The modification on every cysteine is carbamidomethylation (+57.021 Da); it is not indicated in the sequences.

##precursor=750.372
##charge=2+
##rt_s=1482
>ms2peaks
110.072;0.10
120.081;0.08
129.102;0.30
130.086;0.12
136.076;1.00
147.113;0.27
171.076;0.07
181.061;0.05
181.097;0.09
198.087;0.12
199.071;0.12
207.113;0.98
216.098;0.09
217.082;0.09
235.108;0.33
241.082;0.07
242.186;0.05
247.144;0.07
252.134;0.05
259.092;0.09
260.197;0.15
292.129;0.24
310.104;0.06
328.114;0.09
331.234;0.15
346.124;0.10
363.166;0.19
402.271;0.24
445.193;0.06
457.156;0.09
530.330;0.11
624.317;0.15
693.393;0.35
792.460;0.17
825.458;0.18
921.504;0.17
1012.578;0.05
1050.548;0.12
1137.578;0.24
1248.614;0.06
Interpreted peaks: y1-H2O at 129.102, y1-NH3 at 130.086, immonium Y at 136.076, y1 at 147.113, int QS-H2O at 198.087, int SE-H2O at 199.071, a2 at 207.113, int QS at 216.098, int SE at 217.082, b2 at 235.108, int EE-H2O at 241.082, y2-H2O at 242.186, int EE at 259.092, y2 at 260.197, int YQ at 292.129, int SEE-H2O at 328.114, y3 at 331.234, int SEE at 346.124, b3 at 363.166, y4 at 402.271, int SEEV at 445.193, y5 at 530.330, y11-H2O²⁺ at 624.317, y6 at 693.393, y7 at 792.460, y8 at 921.504, y9 at 1050.548, y10 at 1137.578, y11-NH3 at 1248.614
Candidate: AYQSEEVYQAALK (99%)
Elemental formula: C67H102N16O23 | Calculated monoisotopic mass: 1498.7304 Da | Residues whose order the peaks leave open: A1-Y2

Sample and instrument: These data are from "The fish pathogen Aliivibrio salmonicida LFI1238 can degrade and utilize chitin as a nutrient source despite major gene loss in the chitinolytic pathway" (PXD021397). The sample derives from Aliivibrio salmonicida LFI1238. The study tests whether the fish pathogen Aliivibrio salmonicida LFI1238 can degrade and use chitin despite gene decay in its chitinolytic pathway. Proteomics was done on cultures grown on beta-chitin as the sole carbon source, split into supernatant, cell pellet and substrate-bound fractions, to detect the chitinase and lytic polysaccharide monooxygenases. Experimental condition: strain: LFI1238; medium: minimal medium with 1% beta-chitin as sole carbon source; time: mid-exponential phase. enzyme=trypsin. Spectra were acquired by HCD fragmentation; the instrument was Q Exactive.